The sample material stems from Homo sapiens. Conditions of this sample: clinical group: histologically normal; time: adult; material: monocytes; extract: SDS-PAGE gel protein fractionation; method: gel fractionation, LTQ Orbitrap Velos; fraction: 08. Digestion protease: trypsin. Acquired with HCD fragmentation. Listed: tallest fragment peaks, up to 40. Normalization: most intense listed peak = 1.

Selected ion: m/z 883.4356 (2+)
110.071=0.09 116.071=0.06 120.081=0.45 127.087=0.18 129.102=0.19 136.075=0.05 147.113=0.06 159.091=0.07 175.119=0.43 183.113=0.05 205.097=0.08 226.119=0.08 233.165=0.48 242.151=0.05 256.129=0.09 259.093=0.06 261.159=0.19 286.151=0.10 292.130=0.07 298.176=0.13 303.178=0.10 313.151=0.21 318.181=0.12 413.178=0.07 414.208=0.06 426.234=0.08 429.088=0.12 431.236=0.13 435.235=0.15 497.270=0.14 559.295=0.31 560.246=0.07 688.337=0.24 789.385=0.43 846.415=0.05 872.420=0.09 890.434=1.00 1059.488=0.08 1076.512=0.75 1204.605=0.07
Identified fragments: imm F at 120.08, a1 at 129.10, imm W at 159.09, y1 at 175.12, internal FG at 205.10, internal FGS at 292.13, y2 at 303.18, y3-NH3 at 414.21, y3 at 431.24, y4 at 559.30, y5 at 688.34, y6 at 789.39, y7-H2O at 872.42, y7 at 890.43, y8-NH3 at 1059.49, y8 at 1076.51, y9 at 1204.61
Peptide: [Carbamyl]-IFGSNKWTTEQQQR - 0.95
Theoretical neutral mass: 1764.8543 Da | Precursor error: +1.3 ppm | Intensity explained: 63% | Cleavages seen: 9 of 13 | Source protein: ADP-ribosylation factor-like protein 6-interacting protein 1 (ARL6IP1, Q15041) | Taxon: Homo sapiens | Order not fixed by the main ion series: I1-N5